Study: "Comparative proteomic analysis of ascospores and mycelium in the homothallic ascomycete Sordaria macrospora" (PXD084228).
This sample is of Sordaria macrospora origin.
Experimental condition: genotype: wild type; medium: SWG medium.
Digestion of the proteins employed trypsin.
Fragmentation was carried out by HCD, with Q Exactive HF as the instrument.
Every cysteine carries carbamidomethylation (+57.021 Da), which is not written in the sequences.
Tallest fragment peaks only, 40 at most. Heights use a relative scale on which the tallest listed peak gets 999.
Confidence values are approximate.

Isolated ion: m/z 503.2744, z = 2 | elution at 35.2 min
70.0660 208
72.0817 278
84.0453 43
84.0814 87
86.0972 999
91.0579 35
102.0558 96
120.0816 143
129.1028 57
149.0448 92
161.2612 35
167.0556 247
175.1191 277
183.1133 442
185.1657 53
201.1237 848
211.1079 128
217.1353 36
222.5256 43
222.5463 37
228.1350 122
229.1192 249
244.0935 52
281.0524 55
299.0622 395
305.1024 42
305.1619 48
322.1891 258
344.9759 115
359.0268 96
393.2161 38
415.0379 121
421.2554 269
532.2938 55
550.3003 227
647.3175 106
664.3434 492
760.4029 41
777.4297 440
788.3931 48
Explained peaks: 72.0817 is immonium V, 84.0453 is immonium E-H2O, 86.0972 is immonium L/I, 102.0558 is a1, 120.0816 is immonium F, 175.1191 is y1, 201.1237 is a2, 211.1079 is b2-H2O, 228.1350 is internal-LN, 229.1192 is b2, 244.0935 is internal-NE, 305.1619 is y2-NH3, 322.1891 is y2, 421.2554 is y3, 532.2938 is y4-H2O, 550.3003 is y4, 647.3175 is y5-NH3, 664.3434 is y5, 760.4029 is y6-NH3, 777.4297 is y6
Top hit: EVLNEVFR - very strong, 99%
Modified residues: none | Share of listed intensity explained: 69% | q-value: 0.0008 | Source protein: ABC transporter domain-containing protein (SMACR_07892, A0A8S8ZDT3) | Protein positions: 1598-1605 | Taxon: Sordaria macrospora | Precursor neutral mass: 1004.534 Da | Residues whose order the peaks leave open: E1-V2